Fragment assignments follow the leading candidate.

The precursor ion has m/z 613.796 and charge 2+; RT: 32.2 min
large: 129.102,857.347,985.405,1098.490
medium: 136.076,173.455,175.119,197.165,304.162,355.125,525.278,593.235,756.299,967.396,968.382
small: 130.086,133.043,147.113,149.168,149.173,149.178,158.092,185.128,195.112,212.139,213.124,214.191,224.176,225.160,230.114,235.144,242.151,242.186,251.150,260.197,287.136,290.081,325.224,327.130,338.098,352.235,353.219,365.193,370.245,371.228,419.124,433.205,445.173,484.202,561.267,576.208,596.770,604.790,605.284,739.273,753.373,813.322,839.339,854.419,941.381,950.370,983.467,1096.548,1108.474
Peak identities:
* 175.119 = y1+
* 304.162 = y2+
* 433.205 = y3+
* 593.235 = y4+
* 756.299 = y5+
* 857.347 = y6+
* 985.405 = y7+
* 1098.490 = y8+
* 242.186 = b2+
* 370.245 = b3+
* 158.092 = y1-NH3+
* 287.136 = y2-NH3+
* 576.208 = y4-NH3+
* 739.273 = y5-NH3+
* 839.339 = y6-H2O+
* 967.396 = y7-H2O+
* 968.382 = y7-NH3+
* 484.202 = y7-H2O++
* 224.176 = b2-H2O+
* 225.160 = b2-NH3+
* 352.235 = b3-H2O+
* 353.219 = b3-NH3+
* 214.191 = a2+
* 604.790 = prec-H2O++
* 605.284 = prec-NH3++
* 230.114 = internal-QT
* 242.151 = internal-IQ
* 290.081 = internal-C(cam)E
* 419.124 = internal-C(cam)EE
* 133.043 = imm(C(cam))
* 136.076 = imm(Y)
Rank 1: KIQTYC(cam)EER, 99%
Modified residues: carbamidomethylation on C6
Monoisotopic mass: 1225.5761 Da
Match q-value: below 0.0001
Protein match: AlgX/AlgJ SGNH hydrolase-like domain-containing protein (HMPREF0397_1937, D5RFF2)
Residues: 121-129
Taxon: Fusobacterium nucleatum
Neutral mass: 1225.577 Da
Order not shown by the fragments: none

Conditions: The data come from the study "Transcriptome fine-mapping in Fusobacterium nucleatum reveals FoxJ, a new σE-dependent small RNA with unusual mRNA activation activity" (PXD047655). The sample was taken from Fusobacterium nucleatum subsp. nucleatum ATCC 23726. Sample details: strain: ATCC 23726; material: cells; genome: NZ_CP028109.1. Protease for the digest: trypsin. Acquisition: HCD on Orbitrap Fusion.